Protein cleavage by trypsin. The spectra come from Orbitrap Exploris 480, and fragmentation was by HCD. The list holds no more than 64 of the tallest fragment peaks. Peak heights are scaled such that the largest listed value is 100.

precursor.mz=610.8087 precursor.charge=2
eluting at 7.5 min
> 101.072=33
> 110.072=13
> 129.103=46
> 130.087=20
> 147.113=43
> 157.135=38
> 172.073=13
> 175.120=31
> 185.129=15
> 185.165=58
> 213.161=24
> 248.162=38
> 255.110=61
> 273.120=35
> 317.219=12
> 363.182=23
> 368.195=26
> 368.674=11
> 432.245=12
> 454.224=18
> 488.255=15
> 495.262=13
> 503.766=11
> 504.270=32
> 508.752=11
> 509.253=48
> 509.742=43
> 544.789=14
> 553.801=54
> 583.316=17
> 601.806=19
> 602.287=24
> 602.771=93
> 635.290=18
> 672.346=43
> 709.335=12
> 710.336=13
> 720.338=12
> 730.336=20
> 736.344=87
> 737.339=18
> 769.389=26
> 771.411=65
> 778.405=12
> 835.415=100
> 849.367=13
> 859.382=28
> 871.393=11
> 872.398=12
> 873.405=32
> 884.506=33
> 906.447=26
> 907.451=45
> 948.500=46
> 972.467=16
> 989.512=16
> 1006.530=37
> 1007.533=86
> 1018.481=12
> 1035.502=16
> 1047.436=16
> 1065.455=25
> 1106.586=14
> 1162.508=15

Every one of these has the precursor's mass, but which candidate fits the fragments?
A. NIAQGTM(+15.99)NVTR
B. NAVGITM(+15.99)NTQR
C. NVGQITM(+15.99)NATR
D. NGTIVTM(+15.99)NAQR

NGTIVTM(+15.99)NAQR (D). The counts of b and y ions that match are 1 for A, 1 for B, 2 for C and 9 for D.

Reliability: firm
Annotation: y1 at 175.120; y4 at 488.255; y5 at 635.290; y6 at 736.344; y6 2+ at 368.674; y7 at 835.415; y8 at 948.500; b2 at 172.073; b3 at 273.120; y6-CH4SO at 672.346; y7-CH4SO at 771.411; y10-H2O 2+ at 544.789; b3-H2O at 255.110; b4-H2O at 368.195; precursor-H2O 2+ at 601.806; precursor-NH3 2+ at 602.287; immonium Q at 101.072